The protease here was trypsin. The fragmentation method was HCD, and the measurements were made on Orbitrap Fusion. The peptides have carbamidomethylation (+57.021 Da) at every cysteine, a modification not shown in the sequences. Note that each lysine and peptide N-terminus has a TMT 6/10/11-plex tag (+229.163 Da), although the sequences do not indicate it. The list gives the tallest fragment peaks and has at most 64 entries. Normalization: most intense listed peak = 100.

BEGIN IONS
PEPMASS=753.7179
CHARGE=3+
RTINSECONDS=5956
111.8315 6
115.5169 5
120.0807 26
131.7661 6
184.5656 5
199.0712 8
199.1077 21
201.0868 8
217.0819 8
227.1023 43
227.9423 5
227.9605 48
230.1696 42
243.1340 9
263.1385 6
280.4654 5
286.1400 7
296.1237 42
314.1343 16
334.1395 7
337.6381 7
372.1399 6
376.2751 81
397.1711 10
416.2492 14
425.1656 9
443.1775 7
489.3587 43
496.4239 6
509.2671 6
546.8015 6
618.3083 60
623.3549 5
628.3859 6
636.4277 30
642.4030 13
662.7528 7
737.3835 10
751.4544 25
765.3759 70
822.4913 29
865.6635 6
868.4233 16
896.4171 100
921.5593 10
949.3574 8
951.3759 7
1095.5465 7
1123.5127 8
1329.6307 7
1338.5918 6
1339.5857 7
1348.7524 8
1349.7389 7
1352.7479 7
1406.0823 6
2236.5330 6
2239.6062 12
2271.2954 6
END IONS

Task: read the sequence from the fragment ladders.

Given a precursor m/z of 753.7179 and a charge of 3+, the neutral mass equals 2258.132 Da.

Stepping through the y ions from the C-terminus, beginning from water plus a proton (19.018):
y1 376.2751: +357.2573 = K(+229.16)
y2 489.3587: +113.0836 = L/I
y3 636.4277: +147.0690 = F
y4 751.4544: +115.0267 = D
y5 822.4913: +71.0369 = A
y6 921.5593: +99.0680 = V
The last y ion falls 1337.58 short of MH+, which corresponds to residues left unassigned

b ladder (N-terminus first), start = proton (1.007):
b1 416.2492: +415.2419 = W with the terminal +229.16
b3 618.3083: +202.0591 = tentatively A + M, or D + S, order unknown
b4 765.3759: +147.0676 = F
b5 896.4171: +131.0412 = M
b? 1338.5918: +442.1747 = residues left unassigned

Sequence with mass gaps: W[202.0591 Da]FM[442.1747 Da]VADFLK. Read L as L or I.

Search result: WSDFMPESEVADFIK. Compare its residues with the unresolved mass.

202.0591 = SD (calculated 202.059)
442.1747 = PESE (calculated 442.170)
Its calculated mass is 2258.134 Da, and the precursor gives 2258.132.

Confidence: confident, 99%
Peaks accounted for: imm F (120.0807); ES-H2O internal (199.0712); PE-CO internal (199.1077); ES internal (217.0819); PE internal (227.1023); whole tag (230.1696); VAD internal (286.1400); PES-H2O internal (296.1237); PES internal (314.1343); ADF internal (334.1395); y1 (376.2751); b1 (416.2492); PESE internal (443.1775); y2 (489.3587); b3 (618.3083); y3 (636.4277); a4 (737.3835); y4 (751.4544); b4 (765.3759); y5 (822.4913); a5 (868.4233); b5 (896.4171); y6 (921.5593); b9 (1338.5918); b9 isotope (1339.5857)